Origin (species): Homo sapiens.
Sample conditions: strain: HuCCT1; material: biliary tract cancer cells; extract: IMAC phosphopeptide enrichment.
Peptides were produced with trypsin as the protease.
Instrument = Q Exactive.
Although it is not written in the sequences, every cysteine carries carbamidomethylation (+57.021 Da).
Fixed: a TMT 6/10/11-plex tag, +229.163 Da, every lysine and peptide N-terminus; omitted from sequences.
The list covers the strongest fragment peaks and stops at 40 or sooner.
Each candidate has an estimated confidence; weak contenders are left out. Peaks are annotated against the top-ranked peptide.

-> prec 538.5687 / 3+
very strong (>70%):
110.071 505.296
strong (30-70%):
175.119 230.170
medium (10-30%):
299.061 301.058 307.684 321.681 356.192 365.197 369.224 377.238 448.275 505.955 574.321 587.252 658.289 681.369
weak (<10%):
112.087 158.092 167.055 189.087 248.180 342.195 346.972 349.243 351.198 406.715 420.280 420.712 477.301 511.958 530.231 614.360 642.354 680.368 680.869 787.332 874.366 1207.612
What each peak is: 110.071 = Imm-H; 112.087 = Imm-R-NH3; 158.092 = y1-NH3; 175.119 = y1; 230.170 = tag ion; 321.681 = b4++; 349.243 = a1; 356.192 = b5-H2O++; 365.197 = b5++; 377.238 = b1; 420.280 = a2; 420.712 = b6-H2O++; 448.275 = b2; 477.301 = a3; 505.296 = b3; 530.231 = y6-H3PO4; 587.252 = y7-H3PO4; 614.360 = a4; 642.354 = b4; 658.289 = y8-H3PO4; 787.332 = y9-H3PO4; 874.366 = y10-H3PO4
Interpretation: FAGHSEAGGGS(+79.97)GDR
Conf.: 99%
Runners-up: none
Formula: C60[13C]4H98N20[15N]O26P | Theoretical neutral mass: 1612.6834 Da | Intensity explained: 70% | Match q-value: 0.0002 | Organism: Homo sapiens | Order taken from the database: E6-D13